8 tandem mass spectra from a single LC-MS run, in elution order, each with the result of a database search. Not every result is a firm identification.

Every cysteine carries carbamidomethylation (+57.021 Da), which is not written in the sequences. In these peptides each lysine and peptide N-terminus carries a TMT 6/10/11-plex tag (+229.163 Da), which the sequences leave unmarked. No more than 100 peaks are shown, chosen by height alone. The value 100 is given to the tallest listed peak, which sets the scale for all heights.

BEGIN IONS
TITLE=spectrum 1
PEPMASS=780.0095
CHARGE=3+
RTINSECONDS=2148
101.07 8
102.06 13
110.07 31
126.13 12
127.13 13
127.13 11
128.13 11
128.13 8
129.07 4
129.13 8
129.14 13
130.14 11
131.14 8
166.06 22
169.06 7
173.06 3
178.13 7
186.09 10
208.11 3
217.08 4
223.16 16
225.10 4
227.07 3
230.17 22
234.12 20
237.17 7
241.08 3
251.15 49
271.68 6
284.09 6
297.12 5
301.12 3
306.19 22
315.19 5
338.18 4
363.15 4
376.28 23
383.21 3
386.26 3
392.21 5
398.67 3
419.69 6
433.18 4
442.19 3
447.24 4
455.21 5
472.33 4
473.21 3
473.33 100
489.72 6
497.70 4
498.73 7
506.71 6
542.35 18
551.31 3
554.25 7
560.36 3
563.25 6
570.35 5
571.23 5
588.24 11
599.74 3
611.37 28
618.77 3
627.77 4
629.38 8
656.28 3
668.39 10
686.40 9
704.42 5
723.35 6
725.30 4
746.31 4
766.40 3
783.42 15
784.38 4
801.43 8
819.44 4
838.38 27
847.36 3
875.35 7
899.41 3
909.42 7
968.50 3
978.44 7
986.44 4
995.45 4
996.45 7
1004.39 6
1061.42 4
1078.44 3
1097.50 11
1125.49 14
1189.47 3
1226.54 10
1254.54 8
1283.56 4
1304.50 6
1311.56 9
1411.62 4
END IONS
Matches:
1. EQS(+79.97)AAMSQEAASPATVQS(+79.97)R 0.15
2. EQS(+79.97)AAMSQEAASPAT(+79.97)VQSR 0.15
3. EQSAAMSQEAAS(+79.97)PATVQS(+79.97)R 0.15
4. EQSAAMSQEAAS(+79.97)PAT(+79.97)VQSR 0.15
These differ only in where the modification sits.
Ions assigned, taking the likeliest candidate: 838.38 [y7], 419.69 [y7++], 996.45 [y9], 498.73 [y9++], 1411.62 [y13], 978.44 [y9-H2O], 489.72 [y9-H2O++], 101.07 [imm. Q], 102.06 [imm. E], 230.17 [whole tag], 126.13 [tag reporter], 127.13 [tag reporter], 127.13 [tag reporter], 128.13 [tag reporter], 128.13 [tag reporter], 129.13 [tag reporter], 129.14 [tag reporter], 130.14 [tag reporter], 131.14 [tag reporter]

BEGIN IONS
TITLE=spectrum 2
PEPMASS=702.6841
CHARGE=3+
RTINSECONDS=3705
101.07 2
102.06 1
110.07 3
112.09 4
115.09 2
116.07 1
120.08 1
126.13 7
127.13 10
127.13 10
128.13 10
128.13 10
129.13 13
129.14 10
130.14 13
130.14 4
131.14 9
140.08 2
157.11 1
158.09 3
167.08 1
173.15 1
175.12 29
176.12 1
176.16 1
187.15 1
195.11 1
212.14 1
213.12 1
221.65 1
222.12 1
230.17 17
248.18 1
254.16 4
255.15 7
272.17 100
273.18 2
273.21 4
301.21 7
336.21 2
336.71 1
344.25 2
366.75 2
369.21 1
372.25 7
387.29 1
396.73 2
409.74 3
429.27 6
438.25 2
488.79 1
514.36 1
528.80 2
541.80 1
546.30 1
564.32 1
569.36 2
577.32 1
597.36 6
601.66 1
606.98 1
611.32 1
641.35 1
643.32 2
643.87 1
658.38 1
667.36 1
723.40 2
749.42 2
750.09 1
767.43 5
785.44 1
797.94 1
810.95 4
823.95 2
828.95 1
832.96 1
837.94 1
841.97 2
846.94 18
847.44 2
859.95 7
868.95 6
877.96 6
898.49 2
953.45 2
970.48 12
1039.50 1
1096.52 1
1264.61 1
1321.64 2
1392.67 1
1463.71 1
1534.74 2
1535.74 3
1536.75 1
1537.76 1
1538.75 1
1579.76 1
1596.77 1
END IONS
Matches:
1. AAGPATS(+79.97)PPRAQAFSDPR 0.55
2. AAGPATSPPRAQAFS(+79.97)DPR 0.20
3. AAGPAT(+79.97)SPPRAQAFSDPR 0.10
These differ only in where the modification sits.
Ions assigned, taking the likeliest candidate: 175.12 [y1], 272.17 [y2], 301.21 [b1], 372.25 [b2], 429.27 [b3], 597.36 [b5], 157.11 [y1-H2O], 158.09 [y1-NH3], 254.16 [y2-H2O], 255.15 [y2-NH3], 767.43 [b7-H3PO4], 868.95 [b16-H3PO4++], 273.21 [a1], 344.25 [a2], 569.36 [a5], 195.11 [int(PP)], 101.07 [imm. Q], 112.09 [imm. R-NH3], 120.08 [imm. F], 230.17 [whole tag], 126.13 [tag reporter], 127.13 [tag reporter], 127.13 [tag reporter], 128.13 [tag reporter], 128.13 [tag reporter], 129.13 [tag reporter], 129.14 [tag reporter], 130.14 [tag reporter], 130.14 [tag reporter], 131.14 [tag reporter], 176.12 [y1 M+1], 273.18 [y2 M+1]

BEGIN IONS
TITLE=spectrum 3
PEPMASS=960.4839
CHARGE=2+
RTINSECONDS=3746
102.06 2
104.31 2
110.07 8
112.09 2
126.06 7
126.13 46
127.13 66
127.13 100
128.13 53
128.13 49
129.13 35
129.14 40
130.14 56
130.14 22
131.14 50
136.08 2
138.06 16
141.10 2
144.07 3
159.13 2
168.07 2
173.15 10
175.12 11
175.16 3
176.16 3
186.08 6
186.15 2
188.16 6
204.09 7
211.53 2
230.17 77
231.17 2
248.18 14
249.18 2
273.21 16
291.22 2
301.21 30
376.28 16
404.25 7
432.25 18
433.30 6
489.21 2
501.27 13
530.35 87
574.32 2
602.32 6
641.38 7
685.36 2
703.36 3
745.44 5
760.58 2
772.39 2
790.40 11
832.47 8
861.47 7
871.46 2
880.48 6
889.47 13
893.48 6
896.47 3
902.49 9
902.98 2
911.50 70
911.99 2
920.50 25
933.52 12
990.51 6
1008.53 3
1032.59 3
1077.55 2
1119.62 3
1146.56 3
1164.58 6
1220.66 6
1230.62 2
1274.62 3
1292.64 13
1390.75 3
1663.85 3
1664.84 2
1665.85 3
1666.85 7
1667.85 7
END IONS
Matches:
1. AMS(+79.97)TTSVTSSQPGK 0.90
2. AMST(+79.97)TSVTSSQPGK 0.10
These differ only in where the modification sits.
Ions assigned, taking the likeliest candidate: 376.28 [y1], 433.30 [y2], 530.35 [y3], 745.44 [y5], 832.47 [y6], 933.52 [y7], 1032.59 [y8], 1119.62 [y9], 1220.66 [y10], 301.21 [b1], 432.25 [b2], 641.38 [y4-NH3], 1390.75 [y12-H3PO4], 501.27 [b3-H3PO4], 602.32 [b4-H3PO4], 703.36 [b5-H3PO4], 790.40 [b6-H3PO4], 889.47 [b7-H3PO4], 990.51 [b8-H3PO4], 1077.55 [b9-H3PO4], 1164.58 [b10-H3PO4], 1292.64 [b11-H3PO4], 273.21 [a1], 404.25 [a2], 911.50 [precursor-H3PO4++], 230.17 [whole tag], 126.13 [tag reporter], 127.13 [tag reporter], 127.13 [tag reporter], 128.13 [tag reporter], 128.13 [tag reporter], 129.13 [tag reporter], 129.14 [tag reporter], 130.14 [tag reporter], 130.14 [tag reporter], 131.14 [tag reporter], 231.17 [whole tag M+1], 911.99 [precursor-H3PO4++ M+1]

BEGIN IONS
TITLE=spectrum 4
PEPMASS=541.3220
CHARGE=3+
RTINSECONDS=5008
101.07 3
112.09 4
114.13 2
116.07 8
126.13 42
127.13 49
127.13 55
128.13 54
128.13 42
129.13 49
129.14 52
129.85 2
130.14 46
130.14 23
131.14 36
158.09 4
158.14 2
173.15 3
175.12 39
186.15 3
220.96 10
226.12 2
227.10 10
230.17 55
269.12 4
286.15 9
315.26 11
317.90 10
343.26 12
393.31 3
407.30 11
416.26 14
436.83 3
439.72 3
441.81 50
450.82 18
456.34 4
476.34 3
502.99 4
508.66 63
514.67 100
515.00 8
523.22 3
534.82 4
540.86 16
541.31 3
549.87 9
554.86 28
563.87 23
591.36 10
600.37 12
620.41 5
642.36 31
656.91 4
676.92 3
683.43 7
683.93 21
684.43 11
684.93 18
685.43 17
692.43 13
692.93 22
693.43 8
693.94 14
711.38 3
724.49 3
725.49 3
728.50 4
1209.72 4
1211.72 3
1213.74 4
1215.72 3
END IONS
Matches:
1. ILKS(+79.97)PEIQR 0.99
Ions assigned: 175.12 [y1], 416.26 [y3], 642.36 [y5], 343.26 [b1], 456.34 [b2], 407.30 [b3++], 158.09 [y1-NH3], 286.15 [y2-NH3], 711.38 [y6-H3PO4], 534.82 [y7-H3PO4++], 591.36 [y8-H3PO4++], 441.81 [b4-H3PO4++], 554.86 [b6-H3PO4++], 315.26 [a1], 508.66 [precursor-H3PO4+++], 227.10 [int(PE)], 101.07 [imm. Q], 112.09 [imm. R-NH3], 230.17 [whole tag], 126.13 [tag reporter], 127.13 [tag reporter], 127.13 [tag reporter], 128.13 [tag reporter], 128.13 [tag reporter], 129.13 [tag reporter], 129.14 [tag reporter], 130.14 [tag reporter], 130.14 [tag reporter], 131.14 [tag reporter]

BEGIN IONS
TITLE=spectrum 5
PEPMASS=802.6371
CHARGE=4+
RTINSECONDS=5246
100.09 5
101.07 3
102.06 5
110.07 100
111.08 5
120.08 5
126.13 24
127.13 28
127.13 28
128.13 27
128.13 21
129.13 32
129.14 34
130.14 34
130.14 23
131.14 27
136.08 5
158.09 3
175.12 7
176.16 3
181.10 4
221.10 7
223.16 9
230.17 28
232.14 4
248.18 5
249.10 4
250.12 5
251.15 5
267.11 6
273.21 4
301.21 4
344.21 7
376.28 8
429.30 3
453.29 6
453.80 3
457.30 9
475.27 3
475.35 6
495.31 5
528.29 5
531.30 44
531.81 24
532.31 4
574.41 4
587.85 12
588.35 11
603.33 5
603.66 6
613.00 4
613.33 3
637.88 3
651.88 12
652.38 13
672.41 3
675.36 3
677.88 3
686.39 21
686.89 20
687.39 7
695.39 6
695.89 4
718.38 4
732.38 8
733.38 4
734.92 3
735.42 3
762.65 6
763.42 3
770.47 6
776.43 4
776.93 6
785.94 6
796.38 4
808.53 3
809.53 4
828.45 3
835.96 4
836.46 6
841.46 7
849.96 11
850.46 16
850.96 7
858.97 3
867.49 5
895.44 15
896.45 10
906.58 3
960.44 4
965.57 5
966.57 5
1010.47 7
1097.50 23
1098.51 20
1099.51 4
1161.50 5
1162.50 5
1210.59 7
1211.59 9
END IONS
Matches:
1. ASSKNDLQS(+79.97)PTEHISDYGFGGVM(+15.99)GR 0.95
Ions assigned: 175.12 [y1], 232.14 [y2], 796.38 [y8], 1161.50 [y11], 301.21 [b1], 475.27 [b3], 531.30 [b6++], 587.85 [b7++], 651.88 [b8++], 158.09 [y1-NH3], 528.29 [y6-CH4SO], 675.36 [y7-CH4SO], 732.38 [y8-CH4SO], 895.44 [y9-CH4SO], 1010.47 [y10-CH4SO], 1097.50 [y11-CH4SO], 1210.59 [y12-CH4SO], 686.39 [b9-H3PO4++], 734.92 [b10-H3PO4++], 849.96 [b12-H3PO4++], 273.21 [a1], 101.07 [imm. Q], 102.06 [imm. E], 110.07 [imm. H], 120.08 [imm. F], 136.08 [imm. Y], 230.17 [whole tag], 126.13 [tag reporter], 127.13 [tag reporter], 127.13 [tag reporter], 128.13 [tag reporter], 128.13 [tag reporter], 129.13 [tag reporter], 129.14 [tag reporter], 130.14 [tag reporter], 130.14 [tag reporter], 131.14 [tag reporter], 111.08 [imm. H M+1], 531.81 [b6++ M+1], 532.31 [b6++ M+2], 588.35 [b7++ M+1], 652.38 [b8++ M+1], 686.89 [b9-H3PO4++ M+1], 687.39 [b9-H3PO4++ M+2], 733.38 [y8-CH4SO M+1], 735.42 [b10-H3PO4++ M+1], 850.46 [b12-H3PO4++ M+1], 850.96 [b12-H3PO4++ M+2], 896.45 [y9-CH4SO M+1], 1098.51 [y11-CH4SO M+1], 1099.51 [y11-CH4SO M+2], 1162.50 [y11 M+1], 1211.59 [y12-CH4SO M+1]

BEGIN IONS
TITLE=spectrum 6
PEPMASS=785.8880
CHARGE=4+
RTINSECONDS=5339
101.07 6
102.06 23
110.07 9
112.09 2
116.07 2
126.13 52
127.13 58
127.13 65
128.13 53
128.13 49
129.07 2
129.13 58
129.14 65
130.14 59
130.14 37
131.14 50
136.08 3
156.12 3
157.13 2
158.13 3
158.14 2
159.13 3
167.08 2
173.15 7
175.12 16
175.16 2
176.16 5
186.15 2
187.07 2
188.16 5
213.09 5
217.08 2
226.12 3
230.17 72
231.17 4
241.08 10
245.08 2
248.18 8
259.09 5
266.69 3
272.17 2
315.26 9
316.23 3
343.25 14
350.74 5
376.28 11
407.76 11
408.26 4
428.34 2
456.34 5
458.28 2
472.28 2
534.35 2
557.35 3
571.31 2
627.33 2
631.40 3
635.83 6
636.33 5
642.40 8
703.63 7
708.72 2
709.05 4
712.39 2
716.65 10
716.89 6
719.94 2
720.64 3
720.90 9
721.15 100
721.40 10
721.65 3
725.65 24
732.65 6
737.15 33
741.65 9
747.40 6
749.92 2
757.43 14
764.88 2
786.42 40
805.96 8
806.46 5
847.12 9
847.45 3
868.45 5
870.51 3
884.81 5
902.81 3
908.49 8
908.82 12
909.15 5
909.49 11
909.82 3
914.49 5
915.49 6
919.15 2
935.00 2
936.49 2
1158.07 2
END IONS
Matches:
1. IIADDLM(+15.99)KQGDEES(+79.97)ENS(+79.97)VKR 0.90
Ions assigned: 175.12 [y1], 266.69 [y2++], 316.23 [y3++], 343.25 [b1], 456.34 [b2], 642.40 [b4], 757.43 [b5], 870.51 [b6], 350.74 [y4-H3PO4++], 407.76 [y5-H3PO4++], 472.28 [y6-H3PO4++], 315.26 [a1], 428.34 [a2], 101.07 [imm. Q], 102.06 [imm. E], 112.09 [imm. R-NH3], 230.17 [whole tag], 126.13 [tag reporter], 127.13 [tag reporter], 127.13 [tag reporter], 128.13 [tag reporter], 128.13 [tag reporter], 129.13 [tag reporter], 129.14 [tag reporter], 130.14 [tag reporter], 130.14 [tag reporter], 131.14 [tag reporter], 231.17 [whole tag M+1], 408.26 [y5-H3PO4++ M+1]

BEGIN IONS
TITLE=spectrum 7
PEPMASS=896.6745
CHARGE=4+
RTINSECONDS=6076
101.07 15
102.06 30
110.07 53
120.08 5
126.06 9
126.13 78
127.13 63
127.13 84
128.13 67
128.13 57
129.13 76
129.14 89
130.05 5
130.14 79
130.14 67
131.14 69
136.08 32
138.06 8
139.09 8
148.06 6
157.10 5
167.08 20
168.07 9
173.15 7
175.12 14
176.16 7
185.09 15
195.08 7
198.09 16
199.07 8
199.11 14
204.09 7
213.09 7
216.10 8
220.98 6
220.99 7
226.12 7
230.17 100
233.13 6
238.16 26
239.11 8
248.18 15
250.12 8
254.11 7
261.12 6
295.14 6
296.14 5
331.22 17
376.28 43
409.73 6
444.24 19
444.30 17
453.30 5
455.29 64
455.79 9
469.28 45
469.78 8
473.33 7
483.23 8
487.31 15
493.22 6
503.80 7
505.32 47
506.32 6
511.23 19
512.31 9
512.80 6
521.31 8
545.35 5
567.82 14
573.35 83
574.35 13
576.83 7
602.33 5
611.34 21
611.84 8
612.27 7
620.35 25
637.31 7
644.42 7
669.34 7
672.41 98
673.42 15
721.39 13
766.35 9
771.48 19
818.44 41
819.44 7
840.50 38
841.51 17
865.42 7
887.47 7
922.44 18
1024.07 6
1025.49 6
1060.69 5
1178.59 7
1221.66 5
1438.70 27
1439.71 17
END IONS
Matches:
1. TLEVVS(+79.97)PSQSVTGSAGHTPYYQS(+79.97)PTDEK 0.99
Ions assigned: 376.28 [y1], 505.32 [y2], 620.35 [y3], 721.39 [y4], 818.44 [y5], 409.73 [y5++], 331.22 [b1], 444.30 [b2], 573.35 [b3], 672.41 [b4], 771.48 [b5], 487.31 [y2-H2O], 602.33 [y3-H2O], 887.47 [y6-H3PO4], 444.24 [y6-H3PO4++], 1178.59 [y8-H3PO4], 1438.70 [y10-H3PO4], 1025.49 [y17-H3PO4++], 840.50 [b6-H3PO4], 545.35 [a3], 644.42 [a4], 157.10 [int(PS-CO)], 167.08 [int(PS-H2O)], 185.09 [int(PS)], 198.09 [int(SQ-H2O)], 199.11 [int(TP)], 216.10 [int(SQ)], 233.13 [int(PY-CO)], 239.11 [int(HT)], 261.12 [int(PY)], 296.14 [int(GHT)], 101.07 [imm. Q], 102.06 [imm. E], 110.07 [imm. H], 136.08 [imm. Y], 230.17 [whole tag], 126.13 [tag reporter], 127.13 [tag reporter], 127.13 [tag reporter], 128.13 [tag reporter], 128.13 [tag reporter], 129.13 [tag reporter], 129.14 [tag reporter], 130.14 [tag reporter], 130.14 [tag reporter], 131.14 [tag reporter], 506.32 [y2 M+1], 574.35 [b3 M+1], 673.42 [b4 M+1], 819.44 [y5 M+1], 841.51 [b6-H3PO4 M+1], 1439.71 [y10-H3PO4 M+1]

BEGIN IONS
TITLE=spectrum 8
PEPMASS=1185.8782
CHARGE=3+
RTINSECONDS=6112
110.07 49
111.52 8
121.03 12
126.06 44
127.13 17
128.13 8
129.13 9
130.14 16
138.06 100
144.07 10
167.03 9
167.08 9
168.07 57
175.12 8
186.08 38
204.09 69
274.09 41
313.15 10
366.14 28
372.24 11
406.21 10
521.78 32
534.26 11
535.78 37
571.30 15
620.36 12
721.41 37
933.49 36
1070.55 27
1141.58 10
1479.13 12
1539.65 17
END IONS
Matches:
1. AAFTTPDHAPLS(+79.97)PQSSVASSGSEQTEEQGSSR 0.65
2. AAFTTPDHAPLSPQS(+79.97)SVASSGSEQTEEQGSSR 0.10
3. AAFTTPDHAPLSPQSS(+79.97)VASSGSEQTEEQGSSR 0.10
These differ only in where the modification sits.
Ions assigned, taking the likeliest candidate: 175.12 [y1], 406.21 [y4], 534.26 [y5], 1539.65 [y15], 372.24 [b2], 620.36 [b4], 721.41 [b5], 933.49 [b7], 1070.55 [b8], 535.78 [b8++], 1141.58 [b9], 571.30 [b9++], 313.15 [int(PQS)], 110.07 [imm. H], 127.13 [tag reporter], 128.13 [tag reporter], 129.13 [tag reporter], 130.14 [tag reporter]

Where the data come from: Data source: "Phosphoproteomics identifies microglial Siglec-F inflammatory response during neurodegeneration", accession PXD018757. Sample organism: Mus musculus. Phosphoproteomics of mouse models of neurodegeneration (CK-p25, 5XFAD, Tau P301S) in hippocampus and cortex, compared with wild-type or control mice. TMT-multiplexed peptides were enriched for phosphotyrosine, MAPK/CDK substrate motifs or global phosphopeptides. Recorded for this sample: method: TMT labelled, phosphopeptide enrichment, LC-MS/MS. Protein digestion was performed with trypsin. The technique used to fragment the peptides was HCD.